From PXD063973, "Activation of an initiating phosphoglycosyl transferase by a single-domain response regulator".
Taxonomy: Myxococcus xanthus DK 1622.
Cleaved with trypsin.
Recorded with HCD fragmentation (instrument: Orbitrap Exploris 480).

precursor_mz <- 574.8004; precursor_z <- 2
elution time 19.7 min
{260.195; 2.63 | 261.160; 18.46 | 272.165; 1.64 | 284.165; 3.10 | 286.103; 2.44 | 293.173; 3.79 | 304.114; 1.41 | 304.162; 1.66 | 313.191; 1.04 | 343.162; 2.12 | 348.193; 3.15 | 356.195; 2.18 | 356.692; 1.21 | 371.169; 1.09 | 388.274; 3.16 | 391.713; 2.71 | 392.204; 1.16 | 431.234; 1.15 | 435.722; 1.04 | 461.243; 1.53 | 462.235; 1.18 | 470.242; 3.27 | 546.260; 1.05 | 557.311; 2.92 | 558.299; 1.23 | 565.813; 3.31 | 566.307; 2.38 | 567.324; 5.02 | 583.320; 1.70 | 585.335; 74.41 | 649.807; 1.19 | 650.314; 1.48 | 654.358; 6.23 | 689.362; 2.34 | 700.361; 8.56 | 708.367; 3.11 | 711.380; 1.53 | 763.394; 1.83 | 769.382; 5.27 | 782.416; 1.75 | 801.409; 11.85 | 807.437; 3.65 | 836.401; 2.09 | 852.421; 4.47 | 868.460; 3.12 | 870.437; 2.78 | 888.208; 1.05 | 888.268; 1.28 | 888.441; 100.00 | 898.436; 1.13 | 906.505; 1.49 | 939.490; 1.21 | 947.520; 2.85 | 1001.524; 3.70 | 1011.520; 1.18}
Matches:
1. FISTDPALER (99%)
Chemical formula: C51H81N13O17; Matched intensity: 74%; Bonds covered: 6 of 9; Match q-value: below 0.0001; Organism: Myxococcus xanthus; Observed mass: 1147.586 Da; Residues whose order the peaks leave open: P6-L8, E9-R10
Peak assignments:
ion	m/z
y8	888.441
y5	585.335
b2	261.160
y7	801.409
y6	700.361
y5-H2O	567.324
y5++	293.173
y9	1001.524
b3	348.193
y5-H2O++	284.165
y8-H2O	870.437
int STD-H2O	286.103
y2	304.162
int STD	304.114
y7-H2O++	392.204
b5-H2O	546.260
y8-H2O++	435.722
Looks chimeric with: NQQVIQAAVDSPPTPR, 3+, precursor 574.30. Ions: b3 371.169, b5 583.320, y6 654.358, b6 711.380, y7 769.382, b7 782.416, y9 939.490